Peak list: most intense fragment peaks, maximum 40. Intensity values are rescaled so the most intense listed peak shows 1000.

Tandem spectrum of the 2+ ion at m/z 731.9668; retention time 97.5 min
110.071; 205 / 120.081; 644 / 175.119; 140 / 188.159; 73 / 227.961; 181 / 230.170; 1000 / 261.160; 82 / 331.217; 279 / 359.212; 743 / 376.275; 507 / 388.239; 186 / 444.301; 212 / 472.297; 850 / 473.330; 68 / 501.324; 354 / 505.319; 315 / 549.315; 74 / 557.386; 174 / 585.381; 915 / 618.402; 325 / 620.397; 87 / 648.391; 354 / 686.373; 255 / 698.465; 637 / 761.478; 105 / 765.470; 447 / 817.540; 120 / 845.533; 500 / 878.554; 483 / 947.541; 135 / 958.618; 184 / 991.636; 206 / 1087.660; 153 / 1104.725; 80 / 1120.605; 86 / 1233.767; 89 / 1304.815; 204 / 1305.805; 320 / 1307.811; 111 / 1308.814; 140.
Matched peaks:
120.081	Imm-F
230.170	whole tag
261.160	internal LF
331.217	a1
359.212	b1
376.275	y1
444.301	a2
472.297	b2
505.319	y2
557.386	a3
585.381	b3
618.402	y3
698.465	b4
765.470	y4
817.540	a5
845.533	b5
878.554	y5
958.618	b6
991.636	y6
1087.660	b7
1104.725	y7
Match: [+229.1629]-ELLLFLEK[+229.1629], high
PTMs: a TMT 6/10/11-plex tag on the N-terminus and a TMT 6/10/11-plex tag on K8

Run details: Organism: Drosophila melanogaster. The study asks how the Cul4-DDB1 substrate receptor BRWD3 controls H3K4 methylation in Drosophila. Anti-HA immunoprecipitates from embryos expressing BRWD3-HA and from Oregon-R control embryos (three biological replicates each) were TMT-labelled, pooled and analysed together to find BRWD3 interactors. Peptides were generated by digestion with trypsin. These are HCD spectra acquired on Orbitrap Fusion.